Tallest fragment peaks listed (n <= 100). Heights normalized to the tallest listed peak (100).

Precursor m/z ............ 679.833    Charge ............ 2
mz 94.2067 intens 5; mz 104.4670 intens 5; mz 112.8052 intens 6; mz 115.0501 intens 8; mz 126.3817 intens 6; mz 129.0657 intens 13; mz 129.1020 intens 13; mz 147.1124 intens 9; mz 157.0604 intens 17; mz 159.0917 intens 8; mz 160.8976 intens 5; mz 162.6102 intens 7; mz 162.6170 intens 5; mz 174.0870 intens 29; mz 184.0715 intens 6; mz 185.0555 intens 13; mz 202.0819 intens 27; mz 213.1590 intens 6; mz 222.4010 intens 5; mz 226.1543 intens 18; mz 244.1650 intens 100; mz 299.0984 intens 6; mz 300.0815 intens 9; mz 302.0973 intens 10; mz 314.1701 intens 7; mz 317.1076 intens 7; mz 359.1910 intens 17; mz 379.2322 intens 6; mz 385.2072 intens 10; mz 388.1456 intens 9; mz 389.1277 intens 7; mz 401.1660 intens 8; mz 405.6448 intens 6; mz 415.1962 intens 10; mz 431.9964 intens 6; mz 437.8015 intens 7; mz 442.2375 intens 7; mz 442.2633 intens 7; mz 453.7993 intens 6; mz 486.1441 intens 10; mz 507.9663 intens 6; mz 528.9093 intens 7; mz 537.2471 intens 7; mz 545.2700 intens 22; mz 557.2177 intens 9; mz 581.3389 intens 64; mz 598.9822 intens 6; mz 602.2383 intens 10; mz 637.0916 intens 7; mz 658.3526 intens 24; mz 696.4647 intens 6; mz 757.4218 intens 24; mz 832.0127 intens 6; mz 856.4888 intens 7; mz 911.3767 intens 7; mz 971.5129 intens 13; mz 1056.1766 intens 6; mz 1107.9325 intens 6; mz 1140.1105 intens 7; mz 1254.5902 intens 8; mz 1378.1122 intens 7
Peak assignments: 147.1124 is y1 +K | 244.1650 is y2 +P | 359.1910 is y3 +D | 545.2700 is y4 +W | 658.3526 is y5 +I | 757.4218 is y6 +V | 856.4888 is y7 +V | 971.5129 is y8 +D | 202.0819 is b2 +NS | 317.1076 is b3 +D | 388.1456 is b4 +A | 602.2383 is b6 +DV | 129.1020 is y1-H2O | 226.1543 is y2-H2O | 184.0715 is b2-H2O | 185.0555 is b2-NH3 | 299.0984 is b3-H2O | 300.0815 is b3-NH3 | 486.1441 is b5-NH3 | 174.0870 is a2 | 213.1590 is internal-VI | 302.0973 is internal-DAD | 314.1701 is internal-DVV | 385.2072 is internal-ADVV | 389.1277 is internal-SDAD | 401.1660 is internal-DADV | 415.1962 is internal-IWD | 159.0917 is imm. W
Best candidate: NSDADVVIWDPK
ID confidence: 99%
Chemical formula: C60H91N15O21
Backbone bonds with an ion: 10 of 11
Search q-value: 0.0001
Protein: Dihydropyrimidinase (DPYS, A0A671VKB0)
Residues: 460-471
Measured neutral mass: 1357.651 Da
Order not shown by the fragments: N1-S2

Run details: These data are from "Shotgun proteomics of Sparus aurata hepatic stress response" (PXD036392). The sample under study is from Sparus aurata. Recorded for this sample: material: liver; trial: overcrowding; time: 54 days. The enzyme used for digestion was trypsin. The data come from Q Exactive.